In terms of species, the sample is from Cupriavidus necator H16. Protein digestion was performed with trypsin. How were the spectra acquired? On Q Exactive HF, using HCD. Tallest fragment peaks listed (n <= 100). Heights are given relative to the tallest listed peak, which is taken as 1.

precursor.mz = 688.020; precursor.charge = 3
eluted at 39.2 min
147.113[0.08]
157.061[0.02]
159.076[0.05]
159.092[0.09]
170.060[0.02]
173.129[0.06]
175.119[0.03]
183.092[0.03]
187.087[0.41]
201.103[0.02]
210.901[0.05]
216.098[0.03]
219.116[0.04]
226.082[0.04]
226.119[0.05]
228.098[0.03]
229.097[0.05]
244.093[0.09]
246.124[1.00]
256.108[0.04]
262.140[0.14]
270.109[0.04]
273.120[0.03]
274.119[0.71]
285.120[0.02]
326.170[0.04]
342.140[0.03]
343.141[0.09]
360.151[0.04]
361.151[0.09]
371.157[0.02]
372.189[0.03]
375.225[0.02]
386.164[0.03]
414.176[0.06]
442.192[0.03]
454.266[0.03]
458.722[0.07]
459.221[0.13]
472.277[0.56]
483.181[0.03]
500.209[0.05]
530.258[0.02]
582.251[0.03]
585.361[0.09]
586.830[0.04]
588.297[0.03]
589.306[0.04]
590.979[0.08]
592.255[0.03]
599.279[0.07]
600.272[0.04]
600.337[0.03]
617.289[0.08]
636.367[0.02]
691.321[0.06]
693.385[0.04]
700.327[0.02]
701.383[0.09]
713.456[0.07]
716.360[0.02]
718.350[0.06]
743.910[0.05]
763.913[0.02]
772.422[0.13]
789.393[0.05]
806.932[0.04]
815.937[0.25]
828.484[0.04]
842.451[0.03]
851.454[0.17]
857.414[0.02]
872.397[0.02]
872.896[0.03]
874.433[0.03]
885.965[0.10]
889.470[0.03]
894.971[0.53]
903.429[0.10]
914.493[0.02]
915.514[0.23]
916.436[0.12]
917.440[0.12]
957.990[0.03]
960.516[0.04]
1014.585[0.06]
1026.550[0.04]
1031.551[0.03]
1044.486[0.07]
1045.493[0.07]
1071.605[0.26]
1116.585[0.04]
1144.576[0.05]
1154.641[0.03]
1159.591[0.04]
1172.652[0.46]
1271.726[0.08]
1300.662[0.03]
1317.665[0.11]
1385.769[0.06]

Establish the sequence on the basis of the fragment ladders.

Precursor m/z 688.020, charge 3+, neutral mass 2061.038 Da.

Series: y; read from: C-terminus; start: water plus a proton (19.018):
y1 147.113: +128.095 = K
y2 262.140: +115.027 = D
y3 375.225: +113.085 = L/I
y4 472.277: +97.052 = P
y5 585.361: +113.084 = L/I
y6 713.456: +128.095 = K
y7 828.484: +115.028 = D
y8 915.514: +87.030 = S
y9 1014.585: +99.071 = V
y10 1071.605: +57.020 = G
y11 1172.652: +101.047 = T
y12 1271.726: +99.074 = V
y13 1385.769: +114.043 = N
Last y -> MH+ (whole peptide): 676.28 = a gap that this step does not resolve

b ions read from the N-terminal end; the starting point is a proton (1.007):
b2 274.119: +273.112 = a gap, perhaps C(+57.02) + L/I, or S + W
b3 361.151: +87.032 = S

Between the cleavages of b 361.151 and y 1385.769, by the precursor mass: 316.13 = a gap, perhaps C(+57.02) + R

The steps fix (273.112 Da)S(316.13 Da)NVTGVSDKLPLDK, where a mass stands for residues that they leave open. L is written for L/I.

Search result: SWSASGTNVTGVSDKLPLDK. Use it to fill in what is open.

SW accounts for the 273.112 gap (calc. 273.111).
ASGT accounts for the 316.13 gap (calc. 316.138).
The peptide's calculated mass is 2061.038 Da.

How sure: 99%
Annotation:
- 147.113: y1
- 262.140: y2
- 375.225: y3
- 472.277: y4
- 585.361: y5
- 713.456: y6
- 828.484: y7
- 915.514: y8
- 1014.585: y9
- 1071.605: y10
- 1172.652: y11
- 586.830: y11^2
- 1271.726: y12
- 636.367: y12^2
- 1385.769: y13
- 693.385: y13^2
- 743.910: y14^2
- 772.422: y15^2
- 815.937: y16^2
- 851.454: y17^2
- 894.971: y18^2
- 274.119: b2
- 361.151: b3
- 454.266: y4-H2O
- 1154.641: y11-H2O
- 763.913: y15-NH3^2
- 806.932: y16-H2O^2
- 842.451: y17-H2O^2
- 885.965: y18-H2O^2
- 256.108: b2-H2O
- 343.141: b3-H2O
- 414.176: b4-H2O
- 872.397: b9-H2O
- 246.124: a2
- 159.076: internal SA
- 216.098: internal TN
- 273.120: internal GTN
- 326.170: internal PLD
- 360.151: internal SGTN
- 372.189: internal GTNV
- 159.092: imm W